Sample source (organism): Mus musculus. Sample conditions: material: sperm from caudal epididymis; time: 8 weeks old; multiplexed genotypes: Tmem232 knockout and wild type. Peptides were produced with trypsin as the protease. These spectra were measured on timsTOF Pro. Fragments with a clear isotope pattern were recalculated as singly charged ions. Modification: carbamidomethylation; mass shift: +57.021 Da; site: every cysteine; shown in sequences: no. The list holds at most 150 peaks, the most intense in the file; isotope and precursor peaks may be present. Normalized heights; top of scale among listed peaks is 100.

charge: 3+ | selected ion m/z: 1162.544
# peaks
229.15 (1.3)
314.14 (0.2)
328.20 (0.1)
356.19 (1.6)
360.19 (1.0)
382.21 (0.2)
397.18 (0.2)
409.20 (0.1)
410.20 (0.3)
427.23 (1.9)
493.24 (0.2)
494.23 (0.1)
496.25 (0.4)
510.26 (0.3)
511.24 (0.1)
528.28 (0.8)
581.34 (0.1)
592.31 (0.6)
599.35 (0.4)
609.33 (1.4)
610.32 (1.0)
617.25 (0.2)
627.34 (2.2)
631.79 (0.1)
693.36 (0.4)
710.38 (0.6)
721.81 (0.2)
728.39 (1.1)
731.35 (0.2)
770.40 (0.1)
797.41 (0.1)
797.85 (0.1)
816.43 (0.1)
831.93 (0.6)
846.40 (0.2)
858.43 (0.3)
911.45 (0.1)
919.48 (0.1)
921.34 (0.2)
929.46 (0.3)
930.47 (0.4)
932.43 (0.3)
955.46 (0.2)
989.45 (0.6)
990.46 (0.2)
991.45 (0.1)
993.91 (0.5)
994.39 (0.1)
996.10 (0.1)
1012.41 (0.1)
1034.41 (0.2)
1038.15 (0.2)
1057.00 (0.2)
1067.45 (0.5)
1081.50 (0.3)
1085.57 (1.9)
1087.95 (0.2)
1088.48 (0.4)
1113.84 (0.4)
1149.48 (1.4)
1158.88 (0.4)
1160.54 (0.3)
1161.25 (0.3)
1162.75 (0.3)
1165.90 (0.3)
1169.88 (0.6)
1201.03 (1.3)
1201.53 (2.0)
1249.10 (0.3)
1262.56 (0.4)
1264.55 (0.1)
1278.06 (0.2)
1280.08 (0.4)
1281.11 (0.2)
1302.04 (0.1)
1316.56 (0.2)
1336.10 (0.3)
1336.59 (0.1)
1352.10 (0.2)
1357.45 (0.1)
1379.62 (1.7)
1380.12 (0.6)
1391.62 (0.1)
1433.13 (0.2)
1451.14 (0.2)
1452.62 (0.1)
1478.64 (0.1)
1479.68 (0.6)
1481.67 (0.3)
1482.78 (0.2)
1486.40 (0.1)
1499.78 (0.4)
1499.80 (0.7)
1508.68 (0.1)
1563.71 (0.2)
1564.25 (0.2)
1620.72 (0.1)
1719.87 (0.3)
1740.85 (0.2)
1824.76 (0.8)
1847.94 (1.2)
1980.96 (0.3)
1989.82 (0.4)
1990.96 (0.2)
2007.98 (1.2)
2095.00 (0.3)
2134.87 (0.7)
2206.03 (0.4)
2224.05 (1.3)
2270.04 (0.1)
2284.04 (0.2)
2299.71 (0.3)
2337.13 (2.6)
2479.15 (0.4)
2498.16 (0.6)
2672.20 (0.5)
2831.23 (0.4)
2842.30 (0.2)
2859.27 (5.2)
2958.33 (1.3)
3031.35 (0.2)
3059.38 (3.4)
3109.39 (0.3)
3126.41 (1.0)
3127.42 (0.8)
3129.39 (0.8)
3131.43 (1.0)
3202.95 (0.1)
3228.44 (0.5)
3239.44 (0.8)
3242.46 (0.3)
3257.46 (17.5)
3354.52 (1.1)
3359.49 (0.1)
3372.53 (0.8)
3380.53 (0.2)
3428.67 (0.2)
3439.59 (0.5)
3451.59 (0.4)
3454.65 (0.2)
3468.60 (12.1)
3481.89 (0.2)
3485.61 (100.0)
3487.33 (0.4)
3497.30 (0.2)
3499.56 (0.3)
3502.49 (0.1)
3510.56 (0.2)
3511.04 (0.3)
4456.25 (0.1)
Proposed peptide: LNQATVTSNRPGLFYGQCSEICGSNHSFMPI
P(correct): 0.90
Elemental formula: C149H229N43O48S3; Calculated monoisotopic mass: 3484.5962 Da; Intensity explained: 82%; Bond coverage: 24 of 30; Precursor neutral mass: 3484.610 Da
Peak annotations: 229.15 y2, 328.20 a3, 356.19 b3, 360.19 y3, 410.20 b4-NH3, 427.23 b4, 528.28 b5, 609.33 b6-H2O, 610.32 b6-NH3, 627.34 b6, 631.79 y11^2, 728.39 b7, 731.35 y6, 797.41 b8-H2O, 831.93 b15^2, 911.45 b9-H2O, 929.46 b9, 932.43 y8, 989.45 y9, 993.91 y17^2, 1067.45 y18^2, 1085.57 b10, 1149.48 y10, 1201.03 y21^2, 1201.53 y21^2+i, 1262.56 y11, 1336.10 y23^2, 1379.62 y24^2, 1380.12 y24^2+i, 1391.62 y12, 1478.64 y13, 1479.68 y26^2, 1481.67 b27-NH3^2, 1499.80 b14, 1563.71 b28^2, 1620.72 b29-NH3^2, 1719.87 b16, 1847.94 b17, 1990.96 b18-NH3, 2007.98 b18, 2095.00 b19, 2206.03 b20-H2O, 2224.05 b20, 2337.13 b21, 2479.15 b22-H2O, 2859.27 y25, 2958.33 y26, 3059.38 y27, 3109.39 b28-NH3, 3126.41 b28, 3127.42 b28+i, 3239.44 b29-H2O, 3257.46 b29, 3354.52 b30, 3372.53 y30, 3485.61 p